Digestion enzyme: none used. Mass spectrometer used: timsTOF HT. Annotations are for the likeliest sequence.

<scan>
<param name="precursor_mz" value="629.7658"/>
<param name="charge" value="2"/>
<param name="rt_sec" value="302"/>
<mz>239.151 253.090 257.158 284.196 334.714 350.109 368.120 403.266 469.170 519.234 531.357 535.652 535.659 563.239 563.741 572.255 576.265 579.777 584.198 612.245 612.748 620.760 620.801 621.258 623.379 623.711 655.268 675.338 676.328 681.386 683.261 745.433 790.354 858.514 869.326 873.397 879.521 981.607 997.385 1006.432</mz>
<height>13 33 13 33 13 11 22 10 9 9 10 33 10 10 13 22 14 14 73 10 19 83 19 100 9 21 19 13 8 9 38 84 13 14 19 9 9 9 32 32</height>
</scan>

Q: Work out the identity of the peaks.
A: y4 (519.234); y5 +G (576.265); y6 +V (675.338); y7 +D (790.354); y9 +DT (1006.432); y10++ +H (572.255); b2 +DH (253.090); b3 +D (368.120); b4 +T (469.170); b5 +D (584.198); b6 +V (683.261); b8 +GE (869.326); b9 +Q (997.385); b10++ +K (563.239); y8-H2O (873.397); y10-NH3++ (563.741); b3-H2O (350.109); a6 (655.268); parent-H2O++ (620.760); parent-NH3++ (621.258); internal-QK (257.158)

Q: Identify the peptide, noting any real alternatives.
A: DHDTDVGEQKD
Confidence: 99%
Competing matches: none found